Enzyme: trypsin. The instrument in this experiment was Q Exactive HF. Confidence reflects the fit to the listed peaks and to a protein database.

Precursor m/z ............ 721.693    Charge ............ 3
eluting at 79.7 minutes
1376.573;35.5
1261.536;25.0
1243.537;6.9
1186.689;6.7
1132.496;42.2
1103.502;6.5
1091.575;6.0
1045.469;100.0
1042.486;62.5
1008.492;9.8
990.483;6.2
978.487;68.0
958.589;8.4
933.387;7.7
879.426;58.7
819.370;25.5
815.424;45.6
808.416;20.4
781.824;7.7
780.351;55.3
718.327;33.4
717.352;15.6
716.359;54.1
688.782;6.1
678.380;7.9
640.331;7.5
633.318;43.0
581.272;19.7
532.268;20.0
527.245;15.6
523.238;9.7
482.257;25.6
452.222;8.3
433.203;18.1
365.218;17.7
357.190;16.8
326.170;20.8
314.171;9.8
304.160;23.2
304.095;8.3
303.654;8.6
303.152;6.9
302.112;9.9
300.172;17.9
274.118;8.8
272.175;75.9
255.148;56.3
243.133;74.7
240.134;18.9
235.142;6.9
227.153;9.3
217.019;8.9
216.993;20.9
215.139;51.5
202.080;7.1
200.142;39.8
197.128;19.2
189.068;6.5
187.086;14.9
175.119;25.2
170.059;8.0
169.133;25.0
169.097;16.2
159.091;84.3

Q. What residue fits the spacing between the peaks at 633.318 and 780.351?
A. The gap amounts to 147.033; the matching residue is methionine (M) with oxidation at residue mass 147.035.

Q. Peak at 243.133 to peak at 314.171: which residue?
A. Subtraction gives 71.038, which matches the residue mass of alanine (A) (71.037).

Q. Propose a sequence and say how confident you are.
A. IEAPAPVESNIYVM[Oxidation]TVEER
Confidence: very strong, 99%
Next best: nothing close

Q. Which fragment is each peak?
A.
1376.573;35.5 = ?
1261.536;25.0 = ?
1243.537;6.9 = ?
1186.689;6.7 = ?
1132.496;42.2 = ?
1103.502;6.5 = ?
1091.575;6.0 = y9-CH4SO
1045.469;100.0 = ?
1042.486;62.5 = y8
1008.492;9.8 = b10
990.483;6.2 = b10-H2O
978.487;68.0 = y8-CH4SO
958.589;8.4 = ?
933.387;7.7 = ?
879.426;58.7 = y7
819.370;25.5 = ?
815.424;45.6 = y7-CH4SO
808.416;20.4 = ?
781.824;7.7 = ?
780.351;55.3 = y6
718.327;33.4 = ?
717.352;15.6 = ?
716.359;54.1 = y6-CH4SO
688.782;6.1 = ?
678.380;7.9 = b7
640.331;7.5 = internal-PVESNI
633.318;43.0 = y5
581.272;19.7 = ?
532.268;20.0 = y4
527.245;15.6 = internal-PVESN
523.238;9.7 = ?
482.257;25.6 = b5
452.222;8.3 = ?
433.203;18.1 = y3
365.218;17.7 = internal-PAPV
357.190;16.8 = ?
326.170;20.8 = internal-PVE
314.171;9.8 = b3
304.160;23.2 = y2
304.095;8.3 = ?
303.654;8.6 = ?
303.152;6.9 = ?
302.112;9.9 = ?
300.172;17.9 = ?
274.118;8.8 = ?
272.175;75.9 = ?
255.148;56.3 = ?
243.133;74.7 = b2
240.134;18.9 = internal-APA
235.142;6.9 = ?
227.153;9.3 = ?
217.019;8.9 = ?
216.993;20.9 = ?
215.139;51.5 = a2
202.080;7.1 = ?
200.142;39.8 = ?
197.128;19.2 = ?
189.068;6.5 = ?
187.086;14.9 = ?
175.119;25.2 = y1
170.059;8.0 = ?
169.133;25.0 = ?
169.097;16.2 = ?
159.091;84.3 = ?
Probably co-isolated: WLGMDWDESPETHENYR, charge 3, m/z 722.31; its peaks: b2 300.172, b3 357.190, y3 452.222, y5 718.327, y6 819.370, y8 1045.469, y9 1132.496, y10 1261.536, y11 1376.573